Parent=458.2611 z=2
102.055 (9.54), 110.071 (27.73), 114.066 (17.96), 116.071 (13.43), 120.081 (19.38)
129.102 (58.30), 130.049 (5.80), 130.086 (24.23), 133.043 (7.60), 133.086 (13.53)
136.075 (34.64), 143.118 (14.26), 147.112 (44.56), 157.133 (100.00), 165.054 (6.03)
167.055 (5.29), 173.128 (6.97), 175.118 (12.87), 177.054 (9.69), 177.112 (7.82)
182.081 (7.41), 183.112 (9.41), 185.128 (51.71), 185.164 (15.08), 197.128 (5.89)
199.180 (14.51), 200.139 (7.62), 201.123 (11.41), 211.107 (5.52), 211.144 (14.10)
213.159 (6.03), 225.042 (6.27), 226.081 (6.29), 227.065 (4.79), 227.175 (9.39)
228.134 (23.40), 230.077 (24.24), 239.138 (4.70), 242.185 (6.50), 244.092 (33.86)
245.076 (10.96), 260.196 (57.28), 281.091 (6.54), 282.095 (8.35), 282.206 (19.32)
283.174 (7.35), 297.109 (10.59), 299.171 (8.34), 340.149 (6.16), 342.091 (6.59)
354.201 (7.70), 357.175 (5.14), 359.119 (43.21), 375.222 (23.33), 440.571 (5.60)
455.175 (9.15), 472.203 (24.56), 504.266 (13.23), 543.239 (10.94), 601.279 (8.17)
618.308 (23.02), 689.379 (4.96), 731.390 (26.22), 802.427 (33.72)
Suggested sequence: IALNEDLK
Posterior probability: 0.50
Close rivals: LALNEDLK (0.50)
Precursor neutral mass: 914.508 Da
Peak assignments (first sequence): 157.133 is a2, 129.102 is y1-H2O, 260.196 is y2, 185.128 is b2, 147.112 is y1, 359.119 is internal NED, 802.427 is y7, 731.390 is y6, 472.203 is internal LNED, 130.086 is y1-NH3, 375.222 is y3, 618.308 is y5, 504.266 is y4, 102.055 is imm. E, 299.171 is internal ALN, 601.279 is y5-NH3, 242.185 is y2-H2O, 357.175 is internal LNE

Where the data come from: Sample organism: Rattus norvegicus. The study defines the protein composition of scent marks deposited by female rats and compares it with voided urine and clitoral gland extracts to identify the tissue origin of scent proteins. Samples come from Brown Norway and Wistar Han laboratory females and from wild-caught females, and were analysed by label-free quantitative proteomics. Sample details: method: nanoLC-MS/MS, data-dependent acquisition, label-free. Proteins were proteolysed with trypsin.